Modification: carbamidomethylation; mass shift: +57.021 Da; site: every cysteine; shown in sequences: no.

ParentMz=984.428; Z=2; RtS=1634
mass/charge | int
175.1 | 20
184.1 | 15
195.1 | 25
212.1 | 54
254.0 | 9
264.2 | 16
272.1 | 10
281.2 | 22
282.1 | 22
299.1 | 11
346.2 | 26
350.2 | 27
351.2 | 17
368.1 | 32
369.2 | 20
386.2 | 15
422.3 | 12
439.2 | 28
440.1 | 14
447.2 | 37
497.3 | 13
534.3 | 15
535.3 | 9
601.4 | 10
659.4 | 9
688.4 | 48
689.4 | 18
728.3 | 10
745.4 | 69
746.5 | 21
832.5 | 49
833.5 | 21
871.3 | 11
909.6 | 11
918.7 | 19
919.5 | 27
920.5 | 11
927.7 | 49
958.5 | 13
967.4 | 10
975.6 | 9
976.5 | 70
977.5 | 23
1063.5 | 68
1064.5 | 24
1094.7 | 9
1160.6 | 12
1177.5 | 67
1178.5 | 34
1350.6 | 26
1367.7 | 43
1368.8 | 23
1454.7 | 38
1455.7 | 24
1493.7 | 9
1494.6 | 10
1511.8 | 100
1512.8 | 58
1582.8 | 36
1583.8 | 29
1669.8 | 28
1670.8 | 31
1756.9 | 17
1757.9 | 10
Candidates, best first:
1. NPSSAGSW[Trp->Kynurenin]NSGSSGPGSTGNR - fairly confident
Calculated monoisotopic mass: 1966.8365 Da; Bonds covered: 18 of 20; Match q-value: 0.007; Protein match: Fibrinogen alpha chain (FGA, P02671); Organism: Homo sapiens; Measured neutral mass: 1966.841 Da; Order not shown by the fragments: P15-G16, G19-N20
Peak labels: 175.1 = y1, 184.1 = a2, 195.1 = b2-NH3, 212.1 = b2, 272.1 = y2-NH3, 281.2 = b3-H2O, 282.1 = b3-NH3, 299.1 = b3, 346.2 = y3, 368.1 = b4-H2O, 386.2 = b4, 439.2 = b5-H2O, 447.2 = y4, 497.3 = b6-NH3, 534.3 = y5, 601.4 = b7, 688.4 = y7, 689.4 = y7 isotope, 728.3 = y8-NH3 or y15^2, 745.4 = y8, 746.5 = y8 isotope, 832.5 = y9, 833.5 = y9 isotope, 919.5 = y10, 920.5 = y10 isotope, 927.7 = y20^2, 958.5 = y11-H2O, 975.6 = p-H2O^2, 976.5 = y11, 977.5 = y11 isotope, 1063.5 = y12, 1064.5 = y12 isotope, 1160.6 = y13-NH3, 1177.5 = y13, 1178.5 = y13 isotope, 1350.6 = y14-NH3, 1367.7 = y14, 1368.8 = y14 isotope, 1454.7 = y15, 1455.7 = y15 isotope, 1493.7 = y16-H2O or a17, 1494.6 = y16-NH3, 1511.8 = y16, 1512.8 = y16 isotope, 1582.8 = y17, 1583.8 = y17 isotope, 1669.8 = y18, 1670.8 = y18 isotope, 1756.9 = y19, 1757.9 = y19 isotope

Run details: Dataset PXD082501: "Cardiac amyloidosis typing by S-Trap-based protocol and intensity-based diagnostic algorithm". In terms of species, the sample is from Homo sapiens. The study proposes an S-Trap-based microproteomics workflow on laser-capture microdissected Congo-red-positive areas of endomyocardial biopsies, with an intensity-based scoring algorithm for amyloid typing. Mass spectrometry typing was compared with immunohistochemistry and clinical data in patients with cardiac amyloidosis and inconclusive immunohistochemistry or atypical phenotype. Sample details: material: endomyocardial biopsy, amyloid-rich microdissected area; clinical group: cardiac amyloidosis; extract: S-Trap tryptic digest. Proteolytic enzyme: trypsin. Mass spectrometer: Orbitrap Fusion. Fragmentation method: HCD. Expect fragment mass errors of up to 0.5 m/z.